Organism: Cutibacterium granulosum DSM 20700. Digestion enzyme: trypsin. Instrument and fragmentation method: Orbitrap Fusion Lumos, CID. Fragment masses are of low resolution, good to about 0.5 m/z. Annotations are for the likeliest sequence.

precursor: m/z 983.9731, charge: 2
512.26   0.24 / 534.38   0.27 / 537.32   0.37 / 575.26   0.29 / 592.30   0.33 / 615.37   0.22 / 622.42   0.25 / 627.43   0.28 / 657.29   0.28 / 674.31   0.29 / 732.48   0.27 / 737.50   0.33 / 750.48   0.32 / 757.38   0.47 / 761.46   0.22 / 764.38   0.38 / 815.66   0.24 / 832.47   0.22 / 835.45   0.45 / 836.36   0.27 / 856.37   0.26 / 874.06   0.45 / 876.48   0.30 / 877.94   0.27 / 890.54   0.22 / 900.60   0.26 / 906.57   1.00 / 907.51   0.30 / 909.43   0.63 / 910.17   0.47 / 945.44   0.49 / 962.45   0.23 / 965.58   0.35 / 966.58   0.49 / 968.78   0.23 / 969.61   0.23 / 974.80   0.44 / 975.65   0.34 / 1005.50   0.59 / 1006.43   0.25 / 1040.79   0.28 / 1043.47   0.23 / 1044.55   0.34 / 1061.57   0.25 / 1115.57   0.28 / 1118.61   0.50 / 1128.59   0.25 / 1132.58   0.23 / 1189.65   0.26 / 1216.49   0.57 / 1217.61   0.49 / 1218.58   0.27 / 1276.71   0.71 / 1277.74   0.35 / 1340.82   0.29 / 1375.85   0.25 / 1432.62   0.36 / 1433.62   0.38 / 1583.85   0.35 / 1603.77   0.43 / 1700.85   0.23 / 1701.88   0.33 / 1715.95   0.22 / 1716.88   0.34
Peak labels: 512.26 -> y4, 627.43 -> y5 +D, 764.38 -> y6 +H, 835.45 -> y7 +A, 906.57 -> y8 +A, 1005.50 -> y9 +V, 1118.61 -> y10 +L, 1189.65 -> y11 +A, 1276.71 -> y12 +S, 1375.85 -> y13 +V, 876.48 -> y16^2+ +DNF, 592.30 -> b5, 962.45 -> b9, 1061.57 -> b10 +V, 1132.58 -> b11 +A, 1340.82 -> b13 +AH, 1583.85 -> b15 +DK, 874.06 -> b16^2+ +Y, 575.26 -> b5-NH3, 674.31 -> b6-NH3, 761.46 -> b7-NH3, 832.47 -> b8-NH3, 945.44 -> b9-NH3, 1043.47 -> b10-H2O, 1044.55 -> b10-NH3, 1115.57 -> b11-NH3, 974.80 -> precursor-H2O^2+, 836.36 -> y7 iso1, 907.51 -> y8 iso1, 1006.43 -> y9 iso1, 1277.74 -> y12 iso1
Possible sequences:
1) NTDNFVSALVAAHDKYAM, probability 99%
Modified residues: none
Formula: C86H131N23O28S
Share of listed intensity explained: 50%
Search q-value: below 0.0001
Protein: Probable sugar-binding periplasmic protein (H641_05700, U1EXT0)
Residues the ladder does not order: N1-T2, D3-F5, A17-M18